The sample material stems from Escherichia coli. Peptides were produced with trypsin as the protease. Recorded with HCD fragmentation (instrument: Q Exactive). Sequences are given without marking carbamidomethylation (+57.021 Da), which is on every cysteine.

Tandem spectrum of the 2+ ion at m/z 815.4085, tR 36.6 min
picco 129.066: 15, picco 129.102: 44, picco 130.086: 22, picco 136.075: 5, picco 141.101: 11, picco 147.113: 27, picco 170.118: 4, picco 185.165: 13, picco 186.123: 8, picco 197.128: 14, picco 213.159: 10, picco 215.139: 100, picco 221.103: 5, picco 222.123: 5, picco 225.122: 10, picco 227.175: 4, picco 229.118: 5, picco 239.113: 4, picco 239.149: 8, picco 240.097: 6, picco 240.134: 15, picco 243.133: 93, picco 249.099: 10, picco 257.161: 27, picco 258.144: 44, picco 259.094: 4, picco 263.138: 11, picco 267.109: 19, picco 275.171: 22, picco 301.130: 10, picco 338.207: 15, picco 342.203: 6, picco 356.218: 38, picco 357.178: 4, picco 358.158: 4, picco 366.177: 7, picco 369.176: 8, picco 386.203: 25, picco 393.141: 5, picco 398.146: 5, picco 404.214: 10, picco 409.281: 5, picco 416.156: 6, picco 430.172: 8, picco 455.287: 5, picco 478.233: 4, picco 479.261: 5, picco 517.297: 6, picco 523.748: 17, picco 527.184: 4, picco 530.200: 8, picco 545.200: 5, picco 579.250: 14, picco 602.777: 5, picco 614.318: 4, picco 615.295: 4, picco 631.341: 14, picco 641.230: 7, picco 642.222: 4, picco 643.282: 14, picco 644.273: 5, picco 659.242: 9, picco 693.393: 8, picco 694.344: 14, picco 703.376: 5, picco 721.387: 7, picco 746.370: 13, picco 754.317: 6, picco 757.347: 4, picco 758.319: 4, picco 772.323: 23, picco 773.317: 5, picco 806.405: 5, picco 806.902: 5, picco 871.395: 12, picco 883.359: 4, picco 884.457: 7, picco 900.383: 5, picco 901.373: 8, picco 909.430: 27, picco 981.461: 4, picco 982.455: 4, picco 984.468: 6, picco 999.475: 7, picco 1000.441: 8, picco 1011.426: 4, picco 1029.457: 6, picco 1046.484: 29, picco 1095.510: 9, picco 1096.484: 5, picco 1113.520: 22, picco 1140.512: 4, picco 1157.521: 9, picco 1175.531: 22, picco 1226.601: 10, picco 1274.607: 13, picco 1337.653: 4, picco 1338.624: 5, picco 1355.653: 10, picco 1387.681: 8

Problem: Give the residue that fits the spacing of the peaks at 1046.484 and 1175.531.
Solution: A residue mass of 129.043, that of glutamate (E), matches the observed gap of 129.047.

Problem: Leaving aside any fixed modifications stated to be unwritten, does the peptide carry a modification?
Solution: No, none to report.

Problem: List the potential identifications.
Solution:
- EILVEHYDNIEQK, confident, 99%

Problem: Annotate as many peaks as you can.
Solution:
| m/z | ion |
|---|---|
| 147.113 | y1 +K |
| 275.171 | y2 +Q |
| 404.214 | y3 +E |
| 517.297 | y4 +I |
| 631.341 | y5 +N |
| 746.370 | y6 +D |
| 909.430 | y7 +Y |
| 1046.484 | y8 +H |
| 523.748 | y8^2+ |
| 1175.531 | y9 +E |
| 1274.607 | y10 +V |
| 1387.681 | y11 +L |
| 694.344 | y11^2+ |
| 243.133 | b2 +EI |
| 356.218 | b3 +L |
| 455.287 | b4 +V |
| 721.387 | b6 +EH |
| 884.457 | b7 +Y |
| 999.475 | b8 +D |
| 1113.520 | b9 +N |
| 1226.601 | b10 +I |
| 1355.653 | b11 +E |
| 129.102 | y1-H2O |
| 130.086 | y1-NH3 |
| 257.161 | y2-H2O |
| 258.144 | y2-NH3 |
| 386.203 | y3-H2O |
| 614.318 | y5-NH3 |
| 1029.457 | y8-NH3 |
| 1157.521 | y9-H2O |
| 225.122 | b2-H2O |
| 338.207 | b3-H2O |
| 703.376 | b6-H2O |
| 981.461 | b8-H2O |
| 1095.510 | b9-H2O |
| 1096.484 | b9-NH3 |
| 1338.624 | b11-NH3 |
| 215.139 | a2 |
| 693.393 | a6 |
| 806.405 | prec-H2O^2+ |
| 806.902 | prec-NH3^2+ |
| 185.165 | LV-CO internal |
| 213.159 | LV internal |
| 227.175 | IL internal |
| 229.118 | VE internal |
| 239.113 | EH-CO internal |
| 249.099 | EH-H2O internal |
| 267.109 | EH internal |
| 301.130 | HY internal |
| 342.203 | LVE internal |
| 357.178 | NIE internal |
| 366.177 | VEH internal |
| 393.141 | YDN internal |
| 416.156 | HYD internal |
| 430.172 | EHY internal |
| 479.261 | LVEH internal |
| 530.200 | HYDN internal |
| 545.200 | EHYD internal |
| 136.075 | imm Y |
| 982.455 | b8-H2O M+1 |